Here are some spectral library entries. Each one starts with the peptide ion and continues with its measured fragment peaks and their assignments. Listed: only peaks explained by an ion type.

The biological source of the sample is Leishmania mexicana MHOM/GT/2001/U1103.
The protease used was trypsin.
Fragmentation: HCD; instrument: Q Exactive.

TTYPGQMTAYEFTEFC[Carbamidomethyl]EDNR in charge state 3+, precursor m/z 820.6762
Masse 185.092, Int. 16 (b2-H2O); Masse 203.102, Int. 19 (b2); Masse 231.113, Int. 12 (int. FT-H2O)
Masse 249.122, Int. 16 (int. FT); Masse 265.118, Int. 9 (int. TY); Masse 272.135, Int. 23 (y2-NH3)
Masse 283.140, Int. 73 (int. PGQ); Masse 289.162, Int. 100 (y2); Masse 293.113, Int. 15 (int. YE)
Masse 348.155, Int. 14 (b3-H2O); Masse 404.189, Int. 15 (y3); Masse 414.180, Int. 19 (int. PGQM)
Masse 515.224, Int. 15 (y4-H2O); Masse 533.229, Int. 28 (y4); Masse 586.265, Int. 13 (int. PGQMTA)
Masse 676.238, Int. 11 (y5-NH3); Masse 693.261, Int. 56 (y5); Masse 823.306, Int. 9 (y6-NH3)
Masse 840.328, Int. 81 (y6); Masse 951.366, Int. 11 (y7-H2O); Masse 969.373, Int. 45 (y7)
Masse 1070.425, Int. 46 (y8); Masse 1217.495, Int. 25 (y9); Masse 1328.508, Int. 10 (y10-H2O)
Masse 1346.529, Int. 14 (y10); Masse 1509.593, Int. 12 (y11)
Reliability: 99%